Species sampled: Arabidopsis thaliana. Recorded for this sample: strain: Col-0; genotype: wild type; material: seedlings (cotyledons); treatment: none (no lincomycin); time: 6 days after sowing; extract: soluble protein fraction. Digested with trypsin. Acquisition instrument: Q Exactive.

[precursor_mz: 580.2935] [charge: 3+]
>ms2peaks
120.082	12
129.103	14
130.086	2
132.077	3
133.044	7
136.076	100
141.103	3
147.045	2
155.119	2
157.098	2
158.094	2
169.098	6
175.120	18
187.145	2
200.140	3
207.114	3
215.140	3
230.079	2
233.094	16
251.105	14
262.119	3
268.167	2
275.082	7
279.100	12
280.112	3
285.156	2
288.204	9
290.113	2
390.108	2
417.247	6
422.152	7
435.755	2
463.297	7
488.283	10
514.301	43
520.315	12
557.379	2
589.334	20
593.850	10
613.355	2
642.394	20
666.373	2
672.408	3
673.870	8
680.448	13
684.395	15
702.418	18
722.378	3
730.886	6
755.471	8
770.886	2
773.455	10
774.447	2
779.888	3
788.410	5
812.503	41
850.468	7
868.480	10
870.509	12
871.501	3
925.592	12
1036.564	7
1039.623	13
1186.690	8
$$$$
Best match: YDNC[+57.0215]FNLGIKPIER [near certain, 99%]
PTMs: carbamidomethylation on C4
Chemical formula: C77H119N21O23S
Calculated monoisotopic mass: 1737.8508 Da
Matched intensity: 64%
Cleavages seen: 12 of 13
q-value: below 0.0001
Measured neutral mass: 1737.859 Da
Peak identities: 175.120 = y(1); 417.247 = y(3); 514.301 = y(4); 642.394 = y(5); 755.471 = y(6); 812.503 = y(7); 925.592 = y(8); 463.297 = y(8)++; 1039.623 = y(9); 520.315 = y(9)++; 1186.690 = y(10); 593.850 = y(10)++; 673.870 = y(11)++; 730.886 = y(12)++; 788.410 = y(13)++; 279.100 = b(2); 158.094 = y(1)-NH3; 722.378 = y(12)-NH3++; 779.888 = y(13)-NH3++; 251.105 = a(2); 230.079 = DN internal; 262.119 = FN internal; 275.082 = NC[+57.0215] internal; 285.156 = NLG internal; 390.108 = DNC[+57.0215] internal; 422.152 = NC[+57.0215]F internal; 120.082 = Imm-F; 133.044 = Imm-C(cam); 136.076 = Imm-Y